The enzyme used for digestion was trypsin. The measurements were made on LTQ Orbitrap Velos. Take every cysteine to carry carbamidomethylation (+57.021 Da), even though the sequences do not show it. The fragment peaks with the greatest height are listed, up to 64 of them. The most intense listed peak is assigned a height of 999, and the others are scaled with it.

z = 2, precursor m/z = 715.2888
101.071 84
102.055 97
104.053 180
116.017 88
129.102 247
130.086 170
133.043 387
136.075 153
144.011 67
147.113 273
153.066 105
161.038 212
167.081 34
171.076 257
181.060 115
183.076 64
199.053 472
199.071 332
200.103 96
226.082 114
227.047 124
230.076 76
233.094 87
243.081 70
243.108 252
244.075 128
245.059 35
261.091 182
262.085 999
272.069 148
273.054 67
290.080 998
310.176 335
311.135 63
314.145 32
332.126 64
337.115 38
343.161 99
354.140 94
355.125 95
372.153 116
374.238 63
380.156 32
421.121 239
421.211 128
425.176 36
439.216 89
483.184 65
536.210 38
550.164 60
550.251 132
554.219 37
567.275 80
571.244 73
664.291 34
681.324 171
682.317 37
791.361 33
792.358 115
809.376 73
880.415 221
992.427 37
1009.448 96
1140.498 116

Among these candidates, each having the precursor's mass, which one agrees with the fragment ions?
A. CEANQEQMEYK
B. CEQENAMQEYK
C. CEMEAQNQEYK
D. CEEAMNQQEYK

Choice C, CEMEAQNQEYK.

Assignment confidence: confident
Explained peaks: 101.071 [immonium Q] | 102.055 [immonium E] | 104.053 [immonium M] | 129.102 [y1-H2O] | 130.086 [y1-NH3] | 133.043 [a1] | 136.075 [immonium Y] | 147.113 [y1] | 200.103 [int(AQ)] | 233.094 [int(EM-CO)] | 243.081 [int(EM-H2O)] | 243.108 [int(QN)] | 261.091 [int(EM)] | 262.085 [a2] | 272.069 [b2-H2O] | 290.080 [b2] | 310.176 [y2] | 314.145 [int(AQN)] | 332.126 [int(MEA)] | 354.140 [int(NQE-H2O)] | 372.153 [int(NQE)] | 421.121 [b3] | 421.211 [y3-H2O] | 439.216 [y3] | 550.164 [b4] | 550.251 [y4-NH3] | 567.275 [y4] | 664.291 [y5-NH3] | 681.324 [y5] | 791.361 [y6-H2O] | 792.358 [y6-NH3] | 809.376 [y6] | 880.415 [y7] | 992.427 [y8-NH3] | 1009.448 [y8] | 1140.498 [y9]